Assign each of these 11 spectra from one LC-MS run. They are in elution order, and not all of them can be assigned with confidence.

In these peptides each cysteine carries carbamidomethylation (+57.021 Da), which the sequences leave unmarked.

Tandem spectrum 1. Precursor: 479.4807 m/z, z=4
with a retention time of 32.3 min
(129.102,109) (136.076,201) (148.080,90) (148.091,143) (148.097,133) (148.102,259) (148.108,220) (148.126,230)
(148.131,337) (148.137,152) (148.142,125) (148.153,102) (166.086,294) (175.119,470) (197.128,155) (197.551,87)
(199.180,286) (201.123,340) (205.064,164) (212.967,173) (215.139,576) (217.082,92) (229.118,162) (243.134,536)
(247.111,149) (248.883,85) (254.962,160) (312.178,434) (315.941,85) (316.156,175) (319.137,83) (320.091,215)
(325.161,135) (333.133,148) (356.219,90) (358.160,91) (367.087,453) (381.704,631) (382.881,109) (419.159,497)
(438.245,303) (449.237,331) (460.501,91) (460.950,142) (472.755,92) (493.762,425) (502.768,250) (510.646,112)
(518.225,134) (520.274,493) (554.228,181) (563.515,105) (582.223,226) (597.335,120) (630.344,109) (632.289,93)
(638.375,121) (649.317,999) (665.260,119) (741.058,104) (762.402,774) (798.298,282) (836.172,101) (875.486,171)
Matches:
  VM(ox)GDYTDIEIIEAHHR | 0.99
Modified residues: oxidation on M2
Bond coverage: 12 of 15
Protein: 4-hydroxy-tetrahydrodipicolinate reductase (dapB, P58209)
Taxon: Escherichia coli
Precursor neutral mass: 1913.894 Da
What each peak is: {"y1": 175.12, "y2": 312.18, "y3": 449.24, "y4": 520.27, "y5": 649.32, "y5++": 325.16, "y6": 762.40, "y6++": 381.70, "y7": 875.49, "y7++": 438.25, "y8++": 502.77, "b2": 247.11, "b4": 419.16, "b5": 582.22, "b7": 798.30, "y2-NH3++": 148.08, "y5-NH3": 632.29, "y5-H2O++": 316.16, "y8-H2O++": 493.76, "b5-CH4SO": 518.23, "b6-H2O": 665.26, "a5": 554.23, "int DI-CO": 201.12, "int M(ox)G": 205.06, "int IE-CO": 215.14, "int TD": 217.08, "int DI": 229.12, "int IE": 243.13, "int M(ox)GD": 320.09, "int IEI": 356.22, "int DIE": 358.16, "Imm-Y": 136.08}

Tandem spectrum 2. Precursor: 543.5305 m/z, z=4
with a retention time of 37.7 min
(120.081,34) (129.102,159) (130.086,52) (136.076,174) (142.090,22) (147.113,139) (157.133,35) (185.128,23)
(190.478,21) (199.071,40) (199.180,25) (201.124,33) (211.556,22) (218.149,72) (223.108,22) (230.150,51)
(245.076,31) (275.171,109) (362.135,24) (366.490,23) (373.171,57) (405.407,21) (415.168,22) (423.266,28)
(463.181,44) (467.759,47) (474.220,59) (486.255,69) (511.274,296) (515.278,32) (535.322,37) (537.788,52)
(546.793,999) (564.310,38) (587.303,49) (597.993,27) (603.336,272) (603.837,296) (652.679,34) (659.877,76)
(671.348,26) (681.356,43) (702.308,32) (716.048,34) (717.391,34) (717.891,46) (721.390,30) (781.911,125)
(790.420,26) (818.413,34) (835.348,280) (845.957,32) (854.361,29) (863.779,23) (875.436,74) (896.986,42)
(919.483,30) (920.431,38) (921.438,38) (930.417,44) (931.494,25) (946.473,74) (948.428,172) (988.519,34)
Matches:
  ESYTKEDLLASGRGELFGAK | 0.99
Modified residues: none
Bond coverage: 16 of 19
Protein: 3-hydroxydecanoyl-[acyl-carrier-protein] dehydratase (fabA, P0A6Q4)
Taxon: Escherichia coli
Precursor neutral mass: 2170.093 Da
What each peak is: {"y1": 147.11, "y2": 218.15, "y3": 275.17, "y5": 535.32, "y7": 721.39, "y9++": 467.76, "y10++": 511.27, "y11++": 546.79, "y12++": 603.34, "y13++": 659.88, "y14++": 717.39, "y15++": 781.91, "y16++": 845.96, "y16+++": 564.31, "y17+++": 597.99, "y19+++": 681.36, "b16++": 875.44, "y1-H2O": 129.10, "y1-NH3": 130.09, "y2-NH3": 201.12, "y11-H2O++": 537.79, "b2-H2O": 199.07, "b3-H2O": 362.14, "b4-H2O": 463.18, "b7-H2O": 835.35, "b8-H2O": 948.43, "int LA-CO": 157.13, "int LA": 185.13, "int TK": 230.15, "int ED": 245.08, "int KED": 373.17, "int TKED": 474.22, "int KEDL": 486.26, "Imm-F": 120.08, "Imm-Y": 136.08, "y12++ M+1": 603.84, "y14++ M+1": 717.89}

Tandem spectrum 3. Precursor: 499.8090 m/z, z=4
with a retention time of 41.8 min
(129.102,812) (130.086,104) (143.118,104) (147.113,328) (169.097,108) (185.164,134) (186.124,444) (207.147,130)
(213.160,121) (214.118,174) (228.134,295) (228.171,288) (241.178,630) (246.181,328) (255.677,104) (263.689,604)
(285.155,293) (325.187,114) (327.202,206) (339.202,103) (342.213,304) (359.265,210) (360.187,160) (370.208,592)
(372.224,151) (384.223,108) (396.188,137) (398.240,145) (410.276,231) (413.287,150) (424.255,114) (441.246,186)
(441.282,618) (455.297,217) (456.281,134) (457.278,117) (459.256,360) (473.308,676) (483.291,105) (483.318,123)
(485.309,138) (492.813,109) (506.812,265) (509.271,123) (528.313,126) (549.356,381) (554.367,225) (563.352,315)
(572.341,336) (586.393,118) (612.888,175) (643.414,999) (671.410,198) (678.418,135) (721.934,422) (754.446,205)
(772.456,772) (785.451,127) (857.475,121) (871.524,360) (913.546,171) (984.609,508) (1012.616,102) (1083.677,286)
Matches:
  VKNVLSSGKVIVEGINLVK | 0.99
Modified residues: none
Bond coverage: 16 of 18
Protein: Large ribosomal subunit protein uL24 (rplX, P60625)
Taxon: Escherichia coli
Precursor neutral mass: 1995.207 Da
What each peak is: {"y1": 147.11, "y2": 246.18, "y3": 359.27, "y4": 473.31, "y5": 586.39, "y6": 643.41, "y7": 772.46, "y8": 871.52, "y9": 984.61, "y9++": 492.81, "y10": 1083.68, "y13++": 678.42, "y14++": 721.93, "b2": 228.17, "b3": 342.21, "b4": 441.28, "b5": 554.37, "b8": 785.45, "b9": 913.55, "b9++": 457.28, "b10": 1012.62, "b10++": 506.81, "b11++": 563.35, "b12++": 612.89, "y1-H2O": 129.10, "y1-NH3": 130.09, "y4-H2O": 455.30, "y4-NH3": 456.28, "y7-H2O": 754.45, "b3-NH3": 325.19, "b4-NH3": 424.26, "b8-H2O++": 384.22, "a4": 413.29, "int VL-CO": 185.16, "int GK": 186.12, "int VL": 213.16, "int NV": 214.12, "int IN": 228.13, "int GIN": 285.16, "int NVL": 327.20, "int SSGK": 360.19, "int SGKV": 372.22, "int GINL": 398.24}

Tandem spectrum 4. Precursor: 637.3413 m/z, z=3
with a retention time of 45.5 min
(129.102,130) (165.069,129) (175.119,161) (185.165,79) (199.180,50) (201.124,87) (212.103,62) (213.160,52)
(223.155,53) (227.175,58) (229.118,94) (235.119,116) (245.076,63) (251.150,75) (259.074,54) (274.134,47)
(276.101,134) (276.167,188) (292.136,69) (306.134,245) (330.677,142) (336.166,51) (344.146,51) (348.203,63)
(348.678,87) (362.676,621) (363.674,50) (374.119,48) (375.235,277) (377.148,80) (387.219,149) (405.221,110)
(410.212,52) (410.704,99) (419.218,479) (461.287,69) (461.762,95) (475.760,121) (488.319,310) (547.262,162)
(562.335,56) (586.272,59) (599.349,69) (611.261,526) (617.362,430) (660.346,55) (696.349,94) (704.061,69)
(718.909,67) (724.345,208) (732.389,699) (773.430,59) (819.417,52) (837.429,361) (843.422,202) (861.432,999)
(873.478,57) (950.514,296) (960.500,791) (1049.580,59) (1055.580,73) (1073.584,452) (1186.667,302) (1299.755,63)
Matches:
  M(ox)QTPHILIVEDELVTR | 0.99
Modified residues: oxidation on M1
Bond coverage: 14 of 15
Protein: Aerobic respiration control protein ArcA (arcA, P0A9Q3)
Taxon: Escherichia coli
Precursor neutral mass: 1909.002 Da
What each peak is: {"y1": 175.12, "y2": 276.17, "y3": 375.24, "y4": 488.32, "y5": 617.36, "y6": 732.39, "y7": 861.43, "y8": 960.50, "y9": 1073.58, "y10": 1186.67, "y11": 1299.76, "y12++": 718.91, "b2": 276.10, "b3": 377.15, "b5": 611.26, "b5++": 306.13, "b6": 724.35, "b6++": 362.68, "b7": 837.43, "b7++": 419.22, "b8": 950.51, "b8++": 475.76, "b9": 1049.58, "y5-H2O": 599.35, "y7-H2O": 843.42, "y9-H2O": 1055.58, "y15-NH3++": 873.48, "b2-CH4SO": 212.10, "b2-NH3": 259.07, "b5-CH4SO": 547.26, "b6-CH4SO": 660.35, "b7-CH4SO": 773.43, "b7-H2O": 819.42, "b7-H2O++": 410.21, "b7-NH3++": 410.70, "a6": 696.35, "int IV-CO": 185.17, "int IL-CO": 199.18, "int VT": 201.12, "int IV": 213.16, "int HI-CO": 223.16, "int IL": 227.18, "int VE": 229.12, "int PH": 235.12, "int ED": 245.08, "int HI": 251.15, "int TPH": 336.17, "int VED": 344.15, "int PHI": 348.20, "int EDE": 374.12, "int PHIL": 461.29}

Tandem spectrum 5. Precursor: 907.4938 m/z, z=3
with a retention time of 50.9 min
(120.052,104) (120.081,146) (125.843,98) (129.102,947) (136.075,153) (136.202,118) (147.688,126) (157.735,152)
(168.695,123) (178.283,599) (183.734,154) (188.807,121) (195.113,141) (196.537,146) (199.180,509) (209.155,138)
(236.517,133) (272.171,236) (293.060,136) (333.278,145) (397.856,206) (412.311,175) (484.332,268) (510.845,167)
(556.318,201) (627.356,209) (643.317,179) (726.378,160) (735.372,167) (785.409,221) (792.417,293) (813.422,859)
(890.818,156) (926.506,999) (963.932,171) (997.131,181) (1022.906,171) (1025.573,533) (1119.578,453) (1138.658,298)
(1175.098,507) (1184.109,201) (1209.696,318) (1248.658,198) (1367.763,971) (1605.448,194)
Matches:
  LLKQGFELDATHGTAIVLGEAGINPR | 0.90
Modified residues: none
Bond coverage: 10 of 25
Protein: Carbamoyl phosphate synthase large chain (carB, P63737)
Taxon: Escherichia coli
Precursor neutral mass: 2719.460 Da
What each peak is: {"y2": 272.17, "y5": 556.32, "y6": 627.36, "y8": 813.42, "y9": 926.51, "y10": 1025.57, "y11": 1138.66, "y12": 1209.70, "y14": 1367.76, "y22++": 1119.58, "y23-NH3++": 1175.10, "a2": 199.18, "Imm-F": 120.08}

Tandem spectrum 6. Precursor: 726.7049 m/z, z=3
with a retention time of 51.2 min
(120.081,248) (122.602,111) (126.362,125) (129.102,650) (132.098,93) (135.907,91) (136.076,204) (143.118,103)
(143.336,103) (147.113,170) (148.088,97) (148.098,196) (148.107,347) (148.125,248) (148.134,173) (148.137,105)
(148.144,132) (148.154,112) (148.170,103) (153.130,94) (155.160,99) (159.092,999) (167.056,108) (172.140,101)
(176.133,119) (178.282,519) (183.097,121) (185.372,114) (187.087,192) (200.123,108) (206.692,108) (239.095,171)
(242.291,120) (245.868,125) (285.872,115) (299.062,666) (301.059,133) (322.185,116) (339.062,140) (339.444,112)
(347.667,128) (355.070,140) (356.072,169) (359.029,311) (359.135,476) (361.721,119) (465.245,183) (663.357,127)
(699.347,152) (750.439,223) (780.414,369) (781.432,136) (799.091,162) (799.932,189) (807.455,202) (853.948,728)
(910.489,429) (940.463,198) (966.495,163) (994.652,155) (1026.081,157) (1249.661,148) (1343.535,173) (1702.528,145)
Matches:
  DGWLFTAEHTQSVLKGFNK | 0.90
Modified residues: none
Bond coverage: 5 of 18
Protein: Maltoporin (lamB, Q8X5W7)
Taxon: Escherichia coli
Precursor neutral mass: 2177.093 Da
What each peak is: {"y1": 147.11, "y4": 465.25, "y14++": 780.41, "y15++": 853.95, "y16++": 910.49, "b3": 359.14, "y1-H2O": 129.10, "Imm-F": 120.08, "Imm-W": 159.09}

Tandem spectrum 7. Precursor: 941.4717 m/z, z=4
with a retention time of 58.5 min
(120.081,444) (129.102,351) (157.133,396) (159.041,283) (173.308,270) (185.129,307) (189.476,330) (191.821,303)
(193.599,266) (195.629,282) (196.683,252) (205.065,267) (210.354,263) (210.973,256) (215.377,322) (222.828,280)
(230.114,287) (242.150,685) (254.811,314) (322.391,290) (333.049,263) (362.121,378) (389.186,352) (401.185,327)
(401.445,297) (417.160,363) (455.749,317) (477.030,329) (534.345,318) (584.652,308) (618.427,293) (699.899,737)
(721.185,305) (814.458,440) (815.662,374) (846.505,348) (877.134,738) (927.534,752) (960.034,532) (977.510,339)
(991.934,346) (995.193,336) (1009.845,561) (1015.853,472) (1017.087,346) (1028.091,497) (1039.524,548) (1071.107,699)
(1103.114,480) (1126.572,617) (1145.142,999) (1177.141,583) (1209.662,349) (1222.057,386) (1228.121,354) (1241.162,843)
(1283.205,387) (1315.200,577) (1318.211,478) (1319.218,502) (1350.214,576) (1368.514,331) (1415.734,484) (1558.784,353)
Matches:
  LAGM(ox)TGTADTEAFEFSSIYKLDTVVVPTNRPM(ox)IR | 0.60
Precursor neutral mass: 3761.858 Da
What each peak is: {"y12++": 699.90, "y19++": 1103.11, "y21++": 1241.16, "y23++": 1350.21, "b2": 185.13, "b3": 242.15, "b4": 389.19, "y19-CH4SO++": 1071.11, "y23-CH4SO++": 1318.21, "a2": 157.13, "Imm-F": 120.08}

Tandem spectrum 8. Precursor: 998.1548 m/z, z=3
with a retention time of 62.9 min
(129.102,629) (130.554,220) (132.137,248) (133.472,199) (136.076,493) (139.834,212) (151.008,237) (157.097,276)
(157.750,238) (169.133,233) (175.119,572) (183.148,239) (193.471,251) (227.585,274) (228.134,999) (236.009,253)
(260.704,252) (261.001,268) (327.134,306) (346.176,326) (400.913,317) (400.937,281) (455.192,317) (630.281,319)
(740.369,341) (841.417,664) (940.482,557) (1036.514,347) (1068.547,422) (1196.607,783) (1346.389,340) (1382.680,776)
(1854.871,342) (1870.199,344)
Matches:
  GVAYYIEAGTLTNEQWQQVTAELHDR | 0.90
Modified residues: none
Bond coverage: 10 of 25
Protein: Phosphoribosylformylglycinamidine synthase (purL, Q8XA46)
Taxon: Escherichia coli
Precursor neutral mass: 2991.443 Da
What each peak is: {"y1": 175.12, "y6": 740.37, "y7": 841.42, "y8": 940.48, "y9": 1068.55, "y10": 1196.61, "y11": 1382.68, "y15": 1854.87, "b2": 157.10, "b3": 228.13, "a2": 129.10, "int YY": 327.13, "Imm-Y": 136.08}

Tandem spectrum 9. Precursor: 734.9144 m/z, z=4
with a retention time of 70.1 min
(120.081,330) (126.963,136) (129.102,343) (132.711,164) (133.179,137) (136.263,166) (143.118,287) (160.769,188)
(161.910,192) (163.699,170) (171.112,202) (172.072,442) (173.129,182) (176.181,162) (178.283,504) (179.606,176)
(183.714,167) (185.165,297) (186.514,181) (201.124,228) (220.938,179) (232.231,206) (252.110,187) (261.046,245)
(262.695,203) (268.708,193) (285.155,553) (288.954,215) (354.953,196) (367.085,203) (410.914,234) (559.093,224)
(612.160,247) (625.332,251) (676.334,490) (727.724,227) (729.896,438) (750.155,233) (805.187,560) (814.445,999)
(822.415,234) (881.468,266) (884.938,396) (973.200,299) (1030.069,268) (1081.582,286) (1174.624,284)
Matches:
  GNLVAVISNGTAVLGLGNIGALAGKPVM(ox)EGK | 0.60
Precursor neutral mass: 2935.628 Da
What each peak is: {"y6": 676.33, "y17++": 814.45, "b2": 172.07, "b3": 285.16, "y1-H2O": 129.10}

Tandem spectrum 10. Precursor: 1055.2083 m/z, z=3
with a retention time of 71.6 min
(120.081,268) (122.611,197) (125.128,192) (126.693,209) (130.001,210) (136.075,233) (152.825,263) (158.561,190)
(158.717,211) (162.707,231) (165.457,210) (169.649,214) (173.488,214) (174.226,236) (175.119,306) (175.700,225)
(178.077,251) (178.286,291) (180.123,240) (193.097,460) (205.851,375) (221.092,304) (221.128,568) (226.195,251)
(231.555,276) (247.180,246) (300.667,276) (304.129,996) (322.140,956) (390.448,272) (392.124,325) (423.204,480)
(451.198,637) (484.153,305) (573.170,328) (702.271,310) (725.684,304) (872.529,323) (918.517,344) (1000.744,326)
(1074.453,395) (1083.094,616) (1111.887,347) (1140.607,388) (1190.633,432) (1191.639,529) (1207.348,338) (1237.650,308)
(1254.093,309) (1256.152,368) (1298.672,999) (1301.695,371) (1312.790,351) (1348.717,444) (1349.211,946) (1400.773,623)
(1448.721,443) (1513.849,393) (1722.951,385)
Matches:
  GYTFVSETDTEVIAHLVNWELKQGGTLR | 0.90
Modified residues: none
Bond coverage: 9 of 27
Protein: Glutamine--fructose-6-phosphate aminotransferase [isomerizing] (glmS, Q8XEG2)
Taxon: Escherichia coli
Precursor neutral mass: 3162.603 Da
What each peak is: {"y1": 175.12, "y8": 872.53, "y11": 1301.70, "y12": 1400.77, "y13": 1513.85, "y21++": 1190.63, "y23++": 1298.67, "b2": 221.09, "b3": 322.14, "b3-H2O": 304.13, "b4-H2O": 451.20, "a2": 193.10, "Imm-F": 120.08, "Imm-Y": 136.08}

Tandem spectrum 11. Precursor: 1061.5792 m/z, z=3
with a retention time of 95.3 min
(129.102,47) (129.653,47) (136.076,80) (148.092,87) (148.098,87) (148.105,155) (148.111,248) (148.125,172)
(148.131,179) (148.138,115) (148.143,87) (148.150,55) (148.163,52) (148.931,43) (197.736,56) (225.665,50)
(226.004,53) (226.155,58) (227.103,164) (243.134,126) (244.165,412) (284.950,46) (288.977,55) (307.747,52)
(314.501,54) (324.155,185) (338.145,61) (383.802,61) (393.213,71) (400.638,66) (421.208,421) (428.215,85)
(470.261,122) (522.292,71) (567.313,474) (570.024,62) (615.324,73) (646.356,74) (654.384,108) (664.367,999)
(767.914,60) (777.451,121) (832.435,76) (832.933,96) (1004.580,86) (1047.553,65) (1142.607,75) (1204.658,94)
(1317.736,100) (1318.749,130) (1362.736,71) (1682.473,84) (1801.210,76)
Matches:
  YGLPEITVSSLSLYTGAILEANLLPPPEPK | 0.90
Modified residues: none
Bond coverage: 8 of 29
Protein: Phosphoenolpyruvate carboxylase (ppc, Q8X743)
Taxon: Escherichia coli
Precursor neutral mass: 3181.716 Da
What each peak is: {"y2": 244.17, "y4": 470.26, "y5": 567.31, "y6": 664.37, "y7": 777.45, "y9": 1004.58, "y11": 1204.66, "y12": 1317.74, "y1-H2O": 129.10, "y2-H2O": 226.16, "y6-H2O": 646.36, "b11-H2O": 1142.61, "int PE": 227.10, "int EI": 243.13, "int PPE": 324.16, "int PPPE": 421.21, "int LEAN": 428.22, "Imm-Y": 136.08, "y12 M+1": 1318.75}

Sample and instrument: The sample originates from Escherichia coli. The study develops a neural network (xiRT) to predict chromatographic retention times of crosslinked peptides and uses them to rescore crosslink identifications. Data come from a DSS-crosslinked E. coli lysate separated by SEC, SCX, hSAX and reversed-phase chromatography, and from a crosslinked Fanconi anaemia monoubiquitin ligase complex separated by SCX and reversed phase. Experimental condition: material: Fanconi anaemia monoubiquitin ligase complex; extract: SCX fractionation; fraction: SCX 25 to 28. Peptides were produced with trypsin as the protease. The instrument was Q Exactive.